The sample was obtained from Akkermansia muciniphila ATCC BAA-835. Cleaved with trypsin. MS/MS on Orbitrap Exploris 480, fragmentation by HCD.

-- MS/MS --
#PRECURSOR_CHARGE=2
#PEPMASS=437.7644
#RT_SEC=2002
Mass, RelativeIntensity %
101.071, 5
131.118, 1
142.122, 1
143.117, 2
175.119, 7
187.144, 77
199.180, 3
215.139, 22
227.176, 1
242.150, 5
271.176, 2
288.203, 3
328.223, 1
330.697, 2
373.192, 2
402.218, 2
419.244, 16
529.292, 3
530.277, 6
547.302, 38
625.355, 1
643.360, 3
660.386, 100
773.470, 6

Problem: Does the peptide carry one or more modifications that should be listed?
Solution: Negative.

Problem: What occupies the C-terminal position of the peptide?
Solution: Arginine, R.

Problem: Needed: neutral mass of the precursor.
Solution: In daltons, 873.514, from (m/z − 1.00728) × 2.

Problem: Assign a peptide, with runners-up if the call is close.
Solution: TLLQMLR
ID confidence: high

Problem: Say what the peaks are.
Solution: 101.071 imm(Q), 175.119 y1, 187.144 a2, 199.180 int LL-CO, 215.139 b2, 227.176 int LL, 242.150 int LQ, 271.176 y2-NH3, 288.203 y2, 328.223 b3, 330.697 y5²⁺, 373.192 int LQM, 402.218 y3-NH3, 419.244 y3, 529.292 y4-H2O, 530.277 y4-NH3, 547.302 y4, 643.360 y5-NH3, 660.386 y5, 773.470 y6

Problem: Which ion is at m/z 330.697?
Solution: The ion y5²⁺ accounts for m/z 330.697: the last 5 residues (LQMLR), charge 2+.